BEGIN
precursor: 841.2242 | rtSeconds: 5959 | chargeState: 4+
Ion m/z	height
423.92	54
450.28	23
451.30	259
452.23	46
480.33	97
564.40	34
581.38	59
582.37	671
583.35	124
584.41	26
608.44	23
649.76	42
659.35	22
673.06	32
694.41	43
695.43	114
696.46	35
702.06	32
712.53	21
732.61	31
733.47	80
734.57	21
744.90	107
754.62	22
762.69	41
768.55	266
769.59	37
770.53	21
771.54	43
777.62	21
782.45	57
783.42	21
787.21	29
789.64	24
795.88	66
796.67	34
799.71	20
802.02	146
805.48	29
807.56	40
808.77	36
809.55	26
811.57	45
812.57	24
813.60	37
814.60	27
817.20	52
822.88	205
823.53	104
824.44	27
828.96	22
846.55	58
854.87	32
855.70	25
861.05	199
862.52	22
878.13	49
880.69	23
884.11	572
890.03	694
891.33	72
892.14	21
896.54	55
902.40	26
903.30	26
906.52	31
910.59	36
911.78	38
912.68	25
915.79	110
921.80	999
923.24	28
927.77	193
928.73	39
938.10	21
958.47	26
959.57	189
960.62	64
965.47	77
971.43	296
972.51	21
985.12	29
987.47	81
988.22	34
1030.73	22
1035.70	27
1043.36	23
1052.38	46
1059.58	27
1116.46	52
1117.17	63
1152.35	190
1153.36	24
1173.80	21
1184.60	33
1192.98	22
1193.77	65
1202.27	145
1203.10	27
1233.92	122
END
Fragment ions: 451.30 is y1 +K[TMTpro] | 582.37 is y2 +M | 695.43 is y3 +L | 782.45 is y4 +S | 896.54 is y5 +N | 1059.58 is y6 +Y | 1202.27 is y15++ | 802.02 is y15+++ | 733.47 is b4 | 846.55 is b5 +L | 959.57 is b6 +I | 480.33 is b6++ | 987.47 is b12++ | 1152.35 is b15++ +EEA | 1233.92 is b16++ +Y | 452.23 is y1 isotope | 583.35 is y2 isotope | 696.46 is y3 isotope | 734.57 is b4 isotope | 783.42 is y4 isotope | 960.62 is b6 isotope
Candidate sequences:
* [TMTpro]-SVLELIPELNEK[TMTpro]EEAYNSLMK[TMTpro]	high
PTMs: a TMTpro tag on the N-terminus, a TMTpro tag on K12 and a TMTpro tag on K21 | Molecular formula: C132[13C]21H252N28[15N]6O46S | Explained intensity: 30% | Backbone bonds with an ion: 10 of 20 | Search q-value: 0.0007 | From protein: Leucine-rich PPR motif-containing protein, mitochondrial (LRPPRC, P42704) | Position in protein: 1306-1326 | Organism: Homo sapiens

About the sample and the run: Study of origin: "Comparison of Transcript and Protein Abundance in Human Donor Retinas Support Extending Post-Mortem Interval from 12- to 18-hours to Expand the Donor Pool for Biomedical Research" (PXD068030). Species sampled: Homo sapiens. Retina punches were lysed in SDS/TEAB by bead beating and sonication, then S-Trap trypsin digested and TMTpro 16-plex labelled. The mixture was split into 20 online high-pH fractions, then run on low-pH 140-min RP LC on an Orbitrap Eclipse with SPS-MS3. Sample conditions: material: retina (macular punch inferior to fovea); mixed in multiplex: post-mortem interval 12 h and 18 h, 7 donors; fraction: high pH fraction 32% acetonitrile. The protease used was trypsin. Instrument: Orbitrap Eclipse (fragmentation by CID). Fragment tolerance: 0.5 m/z.